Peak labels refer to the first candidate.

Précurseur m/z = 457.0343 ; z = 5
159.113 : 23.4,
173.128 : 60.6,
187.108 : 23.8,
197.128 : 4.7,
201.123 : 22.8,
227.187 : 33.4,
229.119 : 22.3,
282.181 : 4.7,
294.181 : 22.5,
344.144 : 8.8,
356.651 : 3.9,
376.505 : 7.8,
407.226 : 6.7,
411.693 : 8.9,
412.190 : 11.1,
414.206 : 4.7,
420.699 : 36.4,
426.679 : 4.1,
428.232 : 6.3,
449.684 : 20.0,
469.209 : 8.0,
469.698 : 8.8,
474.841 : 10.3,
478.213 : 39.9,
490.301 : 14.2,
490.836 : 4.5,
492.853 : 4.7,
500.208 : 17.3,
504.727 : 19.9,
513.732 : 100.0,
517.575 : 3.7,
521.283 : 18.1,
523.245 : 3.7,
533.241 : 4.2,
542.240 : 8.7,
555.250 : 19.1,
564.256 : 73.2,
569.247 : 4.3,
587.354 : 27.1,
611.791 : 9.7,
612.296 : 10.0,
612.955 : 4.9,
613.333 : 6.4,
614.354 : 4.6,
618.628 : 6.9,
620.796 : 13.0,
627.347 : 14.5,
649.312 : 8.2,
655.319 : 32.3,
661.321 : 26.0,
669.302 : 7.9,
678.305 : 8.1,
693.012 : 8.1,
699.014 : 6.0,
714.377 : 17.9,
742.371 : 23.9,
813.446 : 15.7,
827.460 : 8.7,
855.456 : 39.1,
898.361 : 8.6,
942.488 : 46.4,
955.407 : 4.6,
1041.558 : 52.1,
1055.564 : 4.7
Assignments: 294.181 y2 +FK | 197.128 y3++ +V | 490.301 y4 +P | 587.354 y5 +P | 478.213 y8++ +D[Cation:Ca]SQ | 513.732 y9++ +A | 564.256 y10++ +T | 620.796 y11++ +L | 678.305 y12++ +D | 661.321 y17+++ | 699.014 y18+++ +L | 187.108 b2 +VS | 813.446 b7 | 407.226 b7++ | 1041.558 b9 +LD | 521.283 b9++ | 469.209 y8-H2O++ | 469.698 y8-NH3++ | 504.727 y9-H2O++ | 555.250 y10-H2O++ | 611.791 y11-H2O++ | 669.302 y12-H2O++ | 282.181 b3-H2O | 159.113 a2 | 173.128 internal SL-CO | 201.123 internal SL | 229.119 internal LD | 344.144 internal DLD | 612.296 y11-H2O++ isotope
Call: VSLERLDLDLTADSQPPVFK, carrying a calcium ion in place of two protons (+37.947 Da) at an undetermined site 0.90
Protein: Transcription intermediary factor 1-beta (TRIM28, Q13263)
Neutral mass: 2280.135 Da

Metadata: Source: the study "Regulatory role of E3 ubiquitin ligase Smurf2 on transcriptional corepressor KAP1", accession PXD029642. The analysed material came from Homo sapiens. The sample: strain: HEK293T; material: cells; genotype: FLAG-KAP1 overexpression. The protease here was trypsin. Fragmentation was carried out by HCD, with Q Exactive as the instrument.